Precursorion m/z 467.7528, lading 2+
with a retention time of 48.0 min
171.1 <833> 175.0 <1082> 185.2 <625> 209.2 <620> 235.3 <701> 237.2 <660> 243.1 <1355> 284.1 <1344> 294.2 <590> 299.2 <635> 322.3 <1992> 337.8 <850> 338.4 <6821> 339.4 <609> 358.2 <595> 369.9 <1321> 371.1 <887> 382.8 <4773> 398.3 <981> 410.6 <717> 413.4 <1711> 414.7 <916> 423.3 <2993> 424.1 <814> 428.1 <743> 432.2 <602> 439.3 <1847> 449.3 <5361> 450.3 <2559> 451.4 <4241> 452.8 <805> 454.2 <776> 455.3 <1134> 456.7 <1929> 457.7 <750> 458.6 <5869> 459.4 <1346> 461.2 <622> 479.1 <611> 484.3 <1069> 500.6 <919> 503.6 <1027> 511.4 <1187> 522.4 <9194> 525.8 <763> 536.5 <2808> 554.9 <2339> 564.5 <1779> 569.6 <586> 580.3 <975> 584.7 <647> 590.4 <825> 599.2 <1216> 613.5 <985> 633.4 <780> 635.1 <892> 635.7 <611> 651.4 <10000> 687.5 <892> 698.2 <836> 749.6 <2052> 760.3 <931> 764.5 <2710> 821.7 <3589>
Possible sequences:
1. LGIEAEFR	0.99
Calculated monoisotopic mass: 933.4920 Da; Error: -1.0 ppm; Intensity explained: 42%
Marked peaks: 171.1: b2, 322.3: y2, 382.8: y6++, 413.4: b4, 451.4: y3, 458.6: p-H2O++, 484.3: b5, 522.4: y4, 613.5: b6, 633.4: y5-H2O, 651.4: y5, 764.5: y6, 821.7: y7

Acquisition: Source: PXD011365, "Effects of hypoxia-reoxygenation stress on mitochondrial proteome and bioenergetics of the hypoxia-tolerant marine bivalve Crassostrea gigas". Taxon: Magallana gigas. Sample conditions: material: gill mitochondria. Digestion was done with trypsin. Fragmentation mode: CID. Fragment masses are of low resolution, good to about 0.5 m/z.